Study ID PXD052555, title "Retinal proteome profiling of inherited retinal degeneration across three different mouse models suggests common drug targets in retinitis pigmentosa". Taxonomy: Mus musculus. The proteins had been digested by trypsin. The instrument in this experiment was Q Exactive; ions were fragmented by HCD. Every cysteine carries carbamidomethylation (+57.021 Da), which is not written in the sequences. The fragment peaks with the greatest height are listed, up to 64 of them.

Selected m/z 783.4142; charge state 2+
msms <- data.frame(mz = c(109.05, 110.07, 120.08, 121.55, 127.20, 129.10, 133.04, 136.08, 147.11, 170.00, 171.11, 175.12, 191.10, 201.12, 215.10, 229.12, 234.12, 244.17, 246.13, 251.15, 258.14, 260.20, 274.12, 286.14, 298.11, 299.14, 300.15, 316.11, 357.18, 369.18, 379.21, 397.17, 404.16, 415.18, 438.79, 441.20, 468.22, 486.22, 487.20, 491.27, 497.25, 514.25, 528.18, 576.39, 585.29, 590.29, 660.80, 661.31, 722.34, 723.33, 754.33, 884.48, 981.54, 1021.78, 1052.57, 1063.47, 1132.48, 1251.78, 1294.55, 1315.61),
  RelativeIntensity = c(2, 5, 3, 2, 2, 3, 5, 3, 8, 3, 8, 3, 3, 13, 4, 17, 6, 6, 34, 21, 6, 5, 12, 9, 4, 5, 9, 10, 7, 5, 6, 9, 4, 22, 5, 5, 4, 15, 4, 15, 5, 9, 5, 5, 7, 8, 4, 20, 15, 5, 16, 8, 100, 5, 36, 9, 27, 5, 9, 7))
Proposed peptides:
1. VEADVAPPQVQGDLK, 99%
Mods: none
Calculated monoisotopic mass: 1564.8097 Da
Error: +2.7 ppm
Matched intensity: 49%
Backbone bonds with an ion: 8 of 14
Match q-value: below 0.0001
Precursor neutral mass: 1564.814 Da
Fragment annotation: y(1)-H2O+ at 129.10, y(1)+ at 147.11, VA internal at 171.11, a(2)+ at 201.12, DV internal at 215.10, b(2)+ at 229.12, y(2)+ at 260.20, ADV internal at 286.14, b(3)+ at 300.15, EAD internal at 316.11, ADVA internal at 357.18, b(4)-H2O+ at 397.17, b(4)+ at 415.18, y(9)++ at 491.27, b(5)+ at 514.25, b(6)+ at 585.29, y(8)+ at 884.48, y(9)+ at 981.54, y(10)+ at 1052.57